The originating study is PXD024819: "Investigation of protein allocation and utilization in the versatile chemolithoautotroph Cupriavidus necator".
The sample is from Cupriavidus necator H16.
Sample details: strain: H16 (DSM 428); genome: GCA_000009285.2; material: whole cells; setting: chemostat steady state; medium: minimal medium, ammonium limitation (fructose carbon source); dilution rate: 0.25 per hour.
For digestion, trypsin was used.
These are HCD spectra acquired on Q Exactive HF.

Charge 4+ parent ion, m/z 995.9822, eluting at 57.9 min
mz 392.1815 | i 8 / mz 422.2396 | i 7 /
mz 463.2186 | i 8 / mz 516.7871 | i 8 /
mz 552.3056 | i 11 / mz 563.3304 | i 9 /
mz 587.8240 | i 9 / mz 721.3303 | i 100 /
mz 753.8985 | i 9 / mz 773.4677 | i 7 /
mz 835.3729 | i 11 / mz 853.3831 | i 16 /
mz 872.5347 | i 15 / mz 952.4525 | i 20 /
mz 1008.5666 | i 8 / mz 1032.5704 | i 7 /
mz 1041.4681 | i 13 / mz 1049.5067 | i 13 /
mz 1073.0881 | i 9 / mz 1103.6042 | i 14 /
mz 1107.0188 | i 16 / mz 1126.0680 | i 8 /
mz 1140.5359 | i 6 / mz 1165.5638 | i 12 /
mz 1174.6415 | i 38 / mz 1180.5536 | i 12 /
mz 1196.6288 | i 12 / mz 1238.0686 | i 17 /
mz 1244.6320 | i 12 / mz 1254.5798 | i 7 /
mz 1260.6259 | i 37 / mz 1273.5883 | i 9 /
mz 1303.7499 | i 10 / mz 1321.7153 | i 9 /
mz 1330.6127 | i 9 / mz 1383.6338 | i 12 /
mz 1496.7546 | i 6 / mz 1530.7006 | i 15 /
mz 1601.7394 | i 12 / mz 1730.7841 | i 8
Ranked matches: {"AIQLHPLVC[Carbamidomethyl]AAFNADFDGDQMAVHVPLSLEAQM[Oxidation]EAR": "90%"}
Chemical formula: C173H270N48O54S3 | Calculated monoisotopic mass: 3979.9019 Da | Share of listed intensity explained: 65% | Backbone bonds with an ion: 15 of 35 | From protein: DNA-directed RNA polymerase subunit beta' (rpoC, Q0K607) | Species: Cupriavidus necator | Order not shown by the fragments: A1-H5, P6-L7, G18-V23, H24-V25, P26-E30, A31-R36
Labelled peaks: y6 at 721.3303 | b11 at 1174.6415 | y11 at 1260.6259 | y22²⁺ at 1238.0686 | y20²⁺ at 1107.0188 | b8 at 872.5347 | b10 at 1103.6042 | y19²⁺ at 1049.5067 | y21²⁺ at 1180.5536 | y11-CH4SO at 1196.6288 | b10²⁺ at 552.3056 | b11²⁺ at 587.8240 | b14²⁺ at 753.8985 | y23²⁺ at 1273.5883 | y24²⁺ at 1330.6127 | b12 at 1321.7153 | b5 at 563.3304 | b9²⁺ at 516.7871 | b7 at 773.4677 | b9 at 1032.5704 | y13 at 1496.7546